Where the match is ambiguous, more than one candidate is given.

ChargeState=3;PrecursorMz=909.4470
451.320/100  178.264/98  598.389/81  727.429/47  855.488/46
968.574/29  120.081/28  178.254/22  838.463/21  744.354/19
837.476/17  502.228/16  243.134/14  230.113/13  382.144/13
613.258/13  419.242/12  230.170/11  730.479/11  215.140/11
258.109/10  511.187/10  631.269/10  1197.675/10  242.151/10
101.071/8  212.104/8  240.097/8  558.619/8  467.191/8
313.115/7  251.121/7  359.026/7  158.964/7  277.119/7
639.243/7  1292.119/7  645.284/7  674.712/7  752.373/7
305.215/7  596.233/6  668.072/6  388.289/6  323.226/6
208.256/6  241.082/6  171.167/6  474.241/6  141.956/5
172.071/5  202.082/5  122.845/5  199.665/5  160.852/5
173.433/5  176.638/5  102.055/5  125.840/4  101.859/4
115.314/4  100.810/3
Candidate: IEGGSSNVFSM(ox)FEQTQIQEFK(tmtpro) 90%
Modified residues: oxidation on M11 and a TMTpro tag on K21; Theoretical neutral mass: 2725.3230 Da; Intensity explained: 61%; Cleavages seen: 9 of 20; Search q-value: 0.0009
Peak identities: 451.320 -> y1, 598.389 -> y2, 727.429 -> y3, 855.488 -> y4, 968.574 -> y5, 1197.675 -> y7, 243.134 -> b2, 645.284 -> b7, 744.354 -> b8, 837.476 -> y4-H2O, 838.463 -> y4-NH3, 419.242 -> y4-H2O^2, 215.140 -> a2, 202.082 -> int. SN, 212.104 -> int. QT-H2O, 230.113 -> int. QT, 240.097 -> int. EQ-H2O, 242.151 -> int. QI, 258.109 -> int. EQ, 277.119 -> int. FE, 382.144 -> int. FSM(ox), 511.187 -> int. SM(ox)FE, 101.071 -> Q immonium, 102.055 -> E immonium, 120.081 -> F immonium, 305.215 -> tag ion

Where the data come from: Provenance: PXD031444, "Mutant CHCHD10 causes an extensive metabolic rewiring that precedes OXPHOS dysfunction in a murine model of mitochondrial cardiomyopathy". Organism of origin: Mus musculus. Conditions of this sample: material: heart. Proteolysis was carried out with trypsin. Setup: Orbitrap Fusion Lumos, HCD.